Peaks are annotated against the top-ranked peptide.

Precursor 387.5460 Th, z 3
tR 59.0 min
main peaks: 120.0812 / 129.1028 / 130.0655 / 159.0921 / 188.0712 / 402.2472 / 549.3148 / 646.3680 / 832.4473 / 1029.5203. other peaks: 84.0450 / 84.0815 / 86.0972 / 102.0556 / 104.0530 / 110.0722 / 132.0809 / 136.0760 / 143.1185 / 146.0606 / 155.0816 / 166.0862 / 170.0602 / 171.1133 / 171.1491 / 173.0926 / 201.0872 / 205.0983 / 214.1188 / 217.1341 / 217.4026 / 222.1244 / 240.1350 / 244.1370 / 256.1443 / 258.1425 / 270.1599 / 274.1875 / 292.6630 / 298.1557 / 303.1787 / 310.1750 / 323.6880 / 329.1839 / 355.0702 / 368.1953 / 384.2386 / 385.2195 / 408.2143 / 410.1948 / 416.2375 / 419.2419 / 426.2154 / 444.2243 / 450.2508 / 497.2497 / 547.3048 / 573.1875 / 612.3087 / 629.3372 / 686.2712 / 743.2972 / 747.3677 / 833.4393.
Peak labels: 274.1875 is y_2 +RV; 402.2472 is y_3 +Q; 549.3148 is y_4 +F; 646.3680 is y_5 +P; 323.6880 is y_5++; 832.4473 is y_6 +W; 201.0872 is b_2 +AE; 329.1839 is b_3 +K; 612.3087 is b_5 +WP; 444.2243 is b_7++ +FQ; 384.2386 is y_3-H2O; 385.2195 is y_3-NH3; 629.3372 is y_5-NH3; 408.2143 is y_6-NH3++; 497.2497 is b_4-H2O; 173.0926 is a_2; 84.0450 is immonium E-H2O; 84.0815 is immonium K-NH3; 102.0556 is immonium E; 120.0812 is immonium F; 159.0921 is immonium W
Peptide: AEKWPFQRV
Estimated confidence: 0.99
Formula: C55H81N15O13 | Calculated mass: 1159.6138 Da | Explained intensity: 49% | Backbone bonds with an ion: 6 of 8 | Protein: Zinc finger SWIM domain-containing protein 6 (ZSWIM6, Q9HCJ5) | Protein positions: 86-94 | Organism: Homo sapiens | Precursor neutral mass: 1159.616 Da | Order not shown by the fragments: A1-E2, R8-V9

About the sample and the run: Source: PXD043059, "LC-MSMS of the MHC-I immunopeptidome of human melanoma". The analysed material came from Homo sapiens. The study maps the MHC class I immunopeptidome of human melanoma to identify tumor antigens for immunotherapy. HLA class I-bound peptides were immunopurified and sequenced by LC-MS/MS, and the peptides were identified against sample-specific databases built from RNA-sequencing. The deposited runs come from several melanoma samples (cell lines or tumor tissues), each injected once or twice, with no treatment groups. The samples were not digested with a protease. Data acquired on orbitrap.